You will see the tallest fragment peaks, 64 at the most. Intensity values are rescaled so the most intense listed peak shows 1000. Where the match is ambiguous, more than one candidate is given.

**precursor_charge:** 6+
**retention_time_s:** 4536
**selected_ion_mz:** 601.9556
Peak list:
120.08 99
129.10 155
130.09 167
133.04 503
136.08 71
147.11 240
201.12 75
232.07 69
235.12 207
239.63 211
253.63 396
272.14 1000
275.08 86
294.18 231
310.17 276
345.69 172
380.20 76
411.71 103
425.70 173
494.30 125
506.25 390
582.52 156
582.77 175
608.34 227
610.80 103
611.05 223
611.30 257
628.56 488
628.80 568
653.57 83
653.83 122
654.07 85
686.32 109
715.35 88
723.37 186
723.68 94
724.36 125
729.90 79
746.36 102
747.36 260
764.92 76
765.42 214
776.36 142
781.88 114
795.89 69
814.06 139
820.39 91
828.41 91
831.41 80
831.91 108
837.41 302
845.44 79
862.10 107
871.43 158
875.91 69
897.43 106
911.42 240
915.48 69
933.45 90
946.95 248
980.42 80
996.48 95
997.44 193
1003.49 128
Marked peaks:
147.11	y1 +K
294.18	y2 +F
494.30	y4 +SL
608.34	y5 +N
723.37	y6 +D
837.41	y7 +N
997.44	y8 +C[+57.0215]
272.14	b2 +RD
506.25	b4 +PH
253.63	b4 2+
310.17	b5 2+ +L
345.69	b6 2+ +A
425.70	b7 2+ +C[+57.0215]
776.36	b19 3+
814.06	b20 3+ +I
129.10	y1-H2O
130.09	y1-NH3
820.39	y7-NH3
980.42	y8-NH3
1003.49	b9-NH3
201.12	internal SL
232.07	internal AC[+57.0215]
235.12	internal PH
275.08	internal C[+57.0215]N
120.08	imm F
133.04	imm C(cam)
136.08	imm Y
Proposed peptide: RDPHLAC[+57.0215]VAYERGQC[+57.0215]DRELIAVC[+57.0215]NDNSLFK
Estimated confidence: 99%
Formula: C151H240N48O49S3 | Calculated mass: 3605.6926 Da | Precursor mass error: -0.7 ppm | Bonds covered: 14 of 29 | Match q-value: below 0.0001 | Protein's organism: Trichoplusia ni | Order not shown by the fragments: R1-D2, P3-H4, V8-L19, A21-V22, S27-L28

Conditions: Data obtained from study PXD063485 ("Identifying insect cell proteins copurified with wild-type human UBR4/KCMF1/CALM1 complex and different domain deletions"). The sample is from Trichoplusia ni. enzyme=trypsin. Recorded with HCD fragmentation (instrument: Orbitrap Exploris 480).